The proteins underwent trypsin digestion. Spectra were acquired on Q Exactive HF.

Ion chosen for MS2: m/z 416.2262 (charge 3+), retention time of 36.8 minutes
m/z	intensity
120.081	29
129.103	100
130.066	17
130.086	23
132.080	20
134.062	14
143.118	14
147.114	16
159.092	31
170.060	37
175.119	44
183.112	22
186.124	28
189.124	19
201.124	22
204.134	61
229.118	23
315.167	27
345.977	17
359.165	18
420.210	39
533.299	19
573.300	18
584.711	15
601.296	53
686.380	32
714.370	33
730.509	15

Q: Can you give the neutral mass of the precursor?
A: It comes to 1245.657 Da, via (m/z − 1.00728) × 3.

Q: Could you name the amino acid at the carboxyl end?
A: K (lysine).

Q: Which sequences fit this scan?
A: ISRDELLSEGK (near certain, 99%)

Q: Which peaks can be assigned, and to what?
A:
| m/z | ion |
|---|---|
| 129.10 | y1-H2O |
| 130.09 | y1-NH3 |
| 147.11 | y1 |
| 183.11 | b2-H2O |
| 186.12 | y2-H2O |
| 201.12 | b2 |
| 204.13 | y2 |
| 315.17 | y3-H2O |
| 420.21 | y4 |
| 533.30 | y5 |
| 573.30 | a5 |
| 601.30 | b5 |

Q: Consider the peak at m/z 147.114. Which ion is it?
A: m/z 147.114 is assigned as y1, that is, the last residue (K), charge 1+.